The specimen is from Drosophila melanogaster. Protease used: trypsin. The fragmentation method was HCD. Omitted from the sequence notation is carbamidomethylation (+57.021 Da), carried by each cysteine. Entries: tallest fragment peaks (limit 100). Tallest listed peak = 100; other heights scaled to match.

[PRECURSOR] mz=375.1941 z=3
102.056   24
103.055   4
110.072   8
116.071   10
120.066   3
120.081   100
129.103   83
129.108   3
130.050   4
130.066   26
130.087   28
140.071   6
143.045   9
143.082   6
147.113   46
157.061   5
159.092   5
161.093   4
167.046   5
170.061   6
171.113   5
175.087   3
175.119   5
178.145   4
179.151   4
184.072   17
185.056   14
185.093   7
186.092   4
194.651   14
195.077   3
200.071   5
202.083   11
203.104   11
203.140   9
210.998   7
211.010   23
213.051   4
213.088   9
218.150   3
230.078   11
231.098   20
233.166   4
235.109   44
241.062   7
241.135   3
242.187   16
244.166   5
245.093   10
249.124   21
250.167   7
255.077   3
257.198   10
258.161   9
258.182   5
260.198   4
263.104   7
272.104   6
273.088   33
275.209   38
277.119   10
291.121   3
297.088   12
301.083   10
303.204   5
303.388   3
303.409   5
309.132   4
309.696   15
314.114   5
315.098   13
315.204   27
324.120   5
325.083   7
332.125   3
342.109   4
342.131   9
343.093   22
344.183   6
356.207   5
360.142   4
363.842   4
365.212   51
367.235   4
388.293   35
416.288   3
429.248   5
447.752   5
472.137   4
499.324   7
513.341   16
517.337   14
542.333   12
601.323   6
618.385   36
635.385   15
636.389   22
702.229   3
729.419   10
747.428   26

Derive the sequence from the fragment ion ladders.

Precursor m/z 375.1941 at 3+ works out to 1122.560 Da neutral mass.

y series, C-terminal end first, starting from the mass of water plus a proton (19.018):
y1 147.113: +128.095 = K
y2 275.209: +128.096 = K
y3 388.293: +113.084 = L/I
y4 517.337: +129.044 = E
y5 618.385: +101.048 = T
y6 747.428: +129.043 = E
End of the y ladder to MH+: 376.14 = a stretch that the mass alone does not identify

Sequence with mass gaps: {376.14}ETELKK. L is written for L/I.

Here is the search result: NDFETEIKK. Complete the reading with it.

376.14 Da is NDF, whose residues add up to 376.138.
The peptide's calculated mass is 1122.556 Da.

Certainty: firm
Fragment matches: y1+ (147.113); y2+ (275.209); y3+ (388.293); y3++ (194.651); y4+ (517.337); y5+ (618.385); y5++ (309.696); y6+ (747.428); y7++ (447.752); b2+ (230.078); y1-H2O+ (129.103); y1-NH3+ (130.087); y2-H2O+ (257.198); y2-NH3+ (258.182); y4-H2O+ (499.324); y4-H2O++ (250.167); y6-H2O+ (729.419); y6-H2O++ (365.212); b2-NH3+ (213.051); a2+ (202.083); ETE-H2O internal (342.131); TEI internal (344.183); ETE internal (360.142); Imm-E (102.056); Imm-F (120.081)